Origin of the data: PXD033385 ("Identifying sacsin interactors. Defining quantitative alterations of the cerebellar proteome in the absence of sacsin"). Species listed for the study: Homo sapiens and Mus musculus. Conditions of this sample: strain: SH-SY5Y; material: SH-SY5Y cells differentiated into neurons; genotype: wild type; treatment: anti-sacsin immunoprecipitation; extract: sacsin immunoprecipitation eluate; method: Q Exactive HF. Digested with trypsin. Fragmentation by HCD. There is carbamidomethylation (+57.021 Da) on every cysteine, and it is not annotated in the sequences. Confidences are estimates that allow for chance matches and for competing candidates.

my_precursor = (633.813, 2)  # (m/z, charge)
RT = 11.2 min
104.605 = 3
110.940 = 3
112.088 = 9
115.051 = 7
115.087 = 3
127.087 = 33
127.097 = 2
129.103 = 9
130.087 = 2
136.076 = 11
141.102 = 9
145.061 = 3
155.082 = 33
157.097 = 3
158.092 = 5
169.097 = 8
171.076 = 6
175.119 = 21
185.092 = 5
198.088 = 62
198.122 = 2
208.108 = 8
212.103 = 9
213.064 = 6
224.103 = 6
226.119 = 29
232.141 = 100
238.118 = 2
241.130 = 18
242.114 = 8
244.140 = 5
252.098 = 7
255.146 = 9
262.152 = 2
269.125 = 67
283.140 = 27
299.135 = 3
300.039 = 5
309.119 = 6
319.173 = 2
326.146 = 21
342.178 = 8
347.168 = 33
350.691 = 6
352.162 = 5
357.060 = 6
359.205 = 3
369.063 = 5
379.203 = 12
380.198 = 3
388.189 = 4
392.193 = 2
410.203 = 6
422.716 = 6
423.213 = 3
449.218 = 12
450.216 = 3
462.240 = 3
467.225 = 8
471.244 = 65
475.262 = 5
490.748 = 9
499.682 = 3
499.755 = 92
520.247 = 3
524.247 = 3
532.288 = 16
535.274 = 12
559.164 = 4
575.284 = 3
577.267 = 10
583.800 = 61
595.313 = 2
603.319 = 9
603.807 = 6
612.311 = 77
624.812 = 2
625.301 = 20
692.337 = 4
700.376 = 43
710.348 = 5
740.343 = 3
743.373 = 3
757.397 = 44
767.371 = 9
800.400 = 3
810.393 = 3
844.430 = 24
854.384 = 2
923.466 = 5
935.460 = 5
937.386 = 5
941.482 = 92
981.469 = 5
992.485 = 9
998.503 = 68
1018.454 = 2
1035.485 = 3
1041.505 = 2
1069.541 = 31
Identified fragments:
232.141: y2
499.755: y11^2
941.482: y10
998.503: y11
269.125: b3
471.244: y10^2
198.088: b2
583.800: y13^2
757.397: y8
700.376: y7
155.082: int. GP
127.087: int. GP-CO
347.168: y3
1069.541: y12
226.119: int. PAG
283.140: int. GPAG
844.430: y9
175.119: y1
326.146: b4
625.301: precursor-NH3^2
241.130: a3
532.288: y5
535.274: y12^2
379.203: y8^2
112.088: immonium R-NH3
603.319: y6
141.102: int. PA-CO
490.748: y11-H2O^2
342.178: y7-NH3^2
467.225: int. PAGPSG
242.114: int. GPS
169.097: int. PA
224.103: int. GPS-H2O
410.203: int. PAGPS
350.691: y7^2
422.716: y9^2
158.092: y1-NH3
923.466: y10-H2O
981.469: y11-NH3
185.092: int. PS
475.262: y4
145.061: int. SG
575.284: y13-NH3^2
1035.485: b12
157.097: int. PS-CO
462.240: y10-H2O^2
299.135: int. GPSG
1018.454: b12-NH3
624.812: precursor-H2O^2
Top hit: [+43.0058]-GPAGPSGPAGKDGR, probability 0.90
Elemental formula: C51H83N19O19
Explained intensity: 79%
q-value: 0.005
Protein match: Collagen alpha-2(I) chain (COL1A2, P08123)
Residues: 1054-1067
Observed mass: 1265.611 Da
Order not fixed by the main ion series: none